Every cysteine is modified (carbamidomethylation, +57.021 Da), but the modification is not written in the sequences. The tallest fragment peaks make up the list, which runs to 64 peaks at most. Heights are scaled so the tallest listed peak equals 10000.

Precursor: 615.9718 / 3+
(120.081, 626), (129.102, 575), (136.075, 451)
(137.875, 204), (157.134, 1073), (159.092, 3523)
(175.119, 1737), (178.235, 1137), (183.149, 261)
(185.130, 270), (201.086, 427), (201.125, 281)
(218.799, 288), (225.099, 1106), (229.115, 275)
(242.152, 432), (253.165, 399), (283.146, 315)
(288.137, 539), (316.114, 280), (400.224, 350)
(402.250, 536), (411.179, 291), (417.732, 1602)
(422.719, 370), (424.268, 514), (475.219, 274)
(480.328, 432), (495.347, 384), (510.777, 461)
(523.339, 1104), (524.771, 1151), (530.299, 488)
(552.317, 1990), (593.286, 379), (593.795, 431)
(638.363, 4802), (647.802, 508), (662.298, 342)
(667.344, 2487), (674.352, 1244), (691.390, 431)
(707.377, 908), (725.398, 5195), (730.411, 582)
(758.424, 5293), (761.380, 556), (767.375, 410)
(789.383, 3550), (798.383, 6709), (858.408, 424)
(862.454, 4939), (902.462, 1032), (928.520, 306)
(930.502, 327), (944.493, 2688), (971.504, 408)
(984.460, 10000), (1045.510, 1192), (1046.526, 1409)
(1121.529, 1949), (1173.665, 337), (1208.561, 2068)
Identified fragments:
175.119	y1
552.317	y4
667.344	y5
798.383	y6
984.460	y7
1121.529	y8
1208.561	y9
662.298	y10²⁺
424.268	b4
523.339	b5
638.363	b6
725.398	b7
862.454	b8
524.771	b9²⁺
647.802	b11²⁺
120.081	b2-NH3²⁺
253.165	b5-H2O²⁺
707.377	b7-H2O
422.719	b8-H2O²⁺
225.099	internal SH
411.179	internal SHW
136.075	Imm-Y
159.092	Imm-W
Candidate sequences:
1. RVPAVN[Deamidated]SHWMDTYIR | 99%
Theoretical neutral mass: 1844.8992 Da
Precursor mass error: -3.0 ppm
Backbone bonds with an ion: 9 of 14
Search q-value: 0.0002
Protein: dihydrolipoyllysine-residue acetyltransferase (LOC113507738, A0A7E5X265)
Protein positions: 358-372
Protein's organism: Trichoplusia ni
Order not shown by the fragments: R1-A4, T12-I14

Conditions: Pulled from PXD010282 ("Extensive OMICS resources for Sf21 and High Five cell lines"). The study covers Spodoptera frugiperda and Trichoplusia ni. The digest was prepared with trypsin. The peak lists were processed by MaxQuant, which moves fragments of known charge to their 1+ m/z.